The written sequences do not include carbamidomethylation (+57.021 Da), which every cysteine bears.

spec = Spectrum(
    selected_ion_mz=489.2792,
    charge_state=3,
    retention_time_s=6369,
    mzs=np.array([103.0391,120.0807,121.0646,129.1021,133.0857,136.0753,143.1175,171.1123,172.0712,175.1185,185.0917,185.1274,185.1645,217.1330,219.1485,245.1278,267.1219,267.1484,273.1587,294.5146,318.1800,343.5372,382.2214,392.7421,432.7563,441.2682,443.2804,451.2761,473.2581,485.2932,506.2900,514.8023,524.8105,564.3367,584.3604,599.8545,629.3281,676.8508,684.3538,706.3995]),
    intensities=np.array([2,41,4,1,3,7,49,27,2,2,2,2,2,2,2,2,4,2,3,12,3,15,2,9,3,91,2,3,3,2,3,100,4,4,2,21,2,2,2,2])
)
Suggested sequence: [+42.0106]-PQAVFPSIVGRPR (0.99)
Modifications: acetylation on the N-terminus | Calculated mass: 1464.8201 Da | Precursor error: -3.0 ppm | Protein: Putative beta-actin-like protein 3 (POTEKP, Q9BYX7) | Residues whose order the peaks leave open: P1-Q2, S7-I8, G10-P12
Fragment annotation:
  514.8023 y9^2
  441.2682 y8^2
  143.1175 AV-28 internal
  120.0807 imm(F)
  171.1123 AV internal
  599.8545 y11^2
  392.7421 y7^2
  564.3367 y10^2
  506.2900 y9-17^2
  318.1800 AVF internal
  432.7563 y8-17^2
  217.1330 FP-28 internal
  175.1185 y1
  245.1278 FP internal
  584.3604 y5
  185.0917 PS internal
  485.2932 y4

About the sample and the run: Sample source (organism): Homo sapiens. Sample conditions: material: cells; strain: 143B.TK- and its rho0 derivative (mixed); method: SILAC labelling, Q Exactive; silac mix: rho0 cells versus parental 143B.TK- cells; fraction: pH 11. Dissociation method: HCD.